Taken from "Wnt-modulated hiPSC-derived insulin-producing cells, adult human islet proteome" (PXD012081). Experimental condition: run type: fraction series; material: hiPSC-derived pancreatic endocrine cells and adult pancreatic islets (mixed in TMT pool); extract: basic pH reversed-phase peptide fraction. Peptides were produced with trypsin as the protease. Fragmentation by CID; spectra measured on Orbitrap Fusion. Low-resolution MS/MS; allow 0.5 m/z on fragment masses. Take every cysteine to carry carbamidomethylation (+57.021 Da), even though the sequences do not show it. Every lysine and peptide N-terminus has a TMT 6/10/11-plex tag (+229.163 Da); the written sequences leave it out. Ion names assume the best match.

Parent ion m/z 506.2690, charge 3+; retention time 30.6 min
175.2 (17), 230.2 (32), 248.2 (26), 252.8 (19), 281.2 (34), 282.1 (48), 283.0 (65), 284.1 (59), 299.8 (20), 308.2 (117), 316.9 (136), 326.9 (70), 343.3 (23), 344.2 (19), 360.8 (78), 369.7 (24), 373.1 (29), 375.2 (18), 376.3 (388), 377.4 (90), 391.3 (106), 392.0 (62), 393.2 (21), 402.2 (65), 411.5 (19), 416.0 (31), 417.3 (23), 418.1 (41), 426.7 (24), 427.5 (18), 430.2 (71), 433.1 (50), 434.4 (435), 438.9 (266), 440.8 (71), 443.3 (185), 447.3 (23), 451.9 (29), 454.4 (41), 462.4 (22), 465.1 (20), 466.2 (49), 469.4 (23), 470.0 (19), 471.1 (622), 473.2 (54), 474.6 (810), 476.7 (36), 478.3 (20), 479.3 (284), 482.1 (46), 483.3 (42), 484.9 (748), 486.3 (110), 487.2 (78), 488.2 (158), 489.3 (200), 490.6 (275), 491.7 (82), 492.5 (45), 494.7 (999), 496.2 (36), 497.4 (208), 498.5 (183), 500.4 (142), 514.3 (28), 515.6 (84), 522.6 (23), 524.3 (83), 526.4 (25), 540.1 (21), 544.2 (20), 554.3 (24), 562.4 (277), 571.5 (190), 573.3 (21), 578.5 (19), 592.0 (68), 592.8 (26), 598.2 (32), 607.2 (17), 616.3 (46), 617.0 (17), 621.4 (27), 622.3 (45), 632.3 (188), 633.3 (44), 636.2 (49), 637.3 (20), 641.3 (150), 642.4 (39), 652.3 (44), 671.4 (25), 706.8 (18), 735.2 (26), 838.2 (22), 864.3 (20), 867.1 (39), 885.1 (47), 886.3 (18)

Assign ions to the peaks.
m/z 434.4: b5-H2O++
m/z 376.3: y1
m/z 562.4: b7-H2O++
m/z 438.9: y5++
m/z 489.3: y6++
m/z 571.5: b7++
m/z 632.3: y3
m/z 443.3: b5++
m/z 641.3: b3
m/z 500.4: precursor-H2O+++
m/z 316.9: y3++
m/z 486.3: y2-H2O
m/z 377.4: y1 M+1
m/z 633.3: y3 M+1
m/z 642.4: b3 M+1
m/z 540.1: b2

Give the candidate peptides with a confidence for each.
YM(+15.99)TPM(+15.99)QQK (prob. 98%)

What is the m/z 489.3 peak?
m/z 489.3 is due to y6++, that is, the last 6 residues (TPMQQK), charge 2+.

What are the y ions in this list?
y1, y3, y5 and y6.

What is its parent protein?
Protein polybromo-1 (PBRM1, Q86U86), residues 654 to 661.